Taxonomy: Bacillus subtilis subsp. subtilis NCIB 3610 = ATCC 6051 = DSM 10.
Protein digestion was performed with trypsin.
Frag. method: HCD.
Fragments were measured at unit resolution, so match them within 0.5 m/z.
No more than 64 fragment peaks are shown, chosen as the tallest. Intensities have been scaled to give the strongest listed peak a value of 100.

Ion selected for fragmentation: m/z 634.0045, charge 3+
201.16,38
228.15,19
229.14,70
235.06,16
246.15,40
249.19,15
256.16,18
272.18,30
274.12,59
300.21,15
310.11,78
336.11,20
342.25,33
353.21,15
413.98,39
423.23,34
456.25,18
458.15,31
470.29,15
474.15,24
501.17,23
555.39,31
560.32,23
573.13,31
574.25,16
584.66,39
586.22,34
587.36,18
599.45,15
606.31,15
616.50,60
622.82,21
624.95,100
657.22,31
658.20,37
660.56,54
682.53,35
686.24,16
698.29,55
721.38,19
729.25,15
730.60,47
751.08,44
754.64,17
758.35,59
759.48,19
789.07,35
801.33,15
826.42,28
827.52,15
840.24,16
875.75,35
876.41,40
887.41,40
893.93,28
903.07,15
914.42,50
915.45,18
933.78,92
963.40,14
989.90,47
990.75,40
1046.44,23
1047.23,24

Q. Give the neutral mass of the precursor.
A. The expression (m/z − 1.00728) × 3 evaluates to 1898.992 Da.

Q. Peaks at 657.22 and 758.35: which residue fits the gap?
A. The spacing comes out at 101.13. That corresponds to threonine (T), residue mass 101.05.

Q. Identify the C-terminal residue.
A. The residue is lysine (K).

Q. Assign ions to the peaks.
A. 310.11 y2 +YK, 423.23 y3 +I, 586.22 y4 +Y, 657.22 y5 +A, 758.35 y6 +T, 887.41 y7 +E, 730.60 y12++, 893.93 y15++ +DIV, 229.14 b2 +ID, 342.25 b3 +I, 698.29 b6 +VKE, 914.42 b8 +TD, 458.15 b8++, 622.82 b11++ +VET, 658.20 b12++ +A, 721.38 y12-H2O++, 201.16 a2, 759.48 y6 13C, 915.45 b8 13C

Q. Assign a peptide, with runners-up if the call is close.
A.
* IDIVKETDVETAYIYK (high)

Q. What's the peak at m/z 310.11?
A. For m/z 310.11, the assignment is y2: the last 2 residues (YK), charge 1+.

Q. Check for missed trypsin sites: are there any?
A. The sequence shows 1: after K5.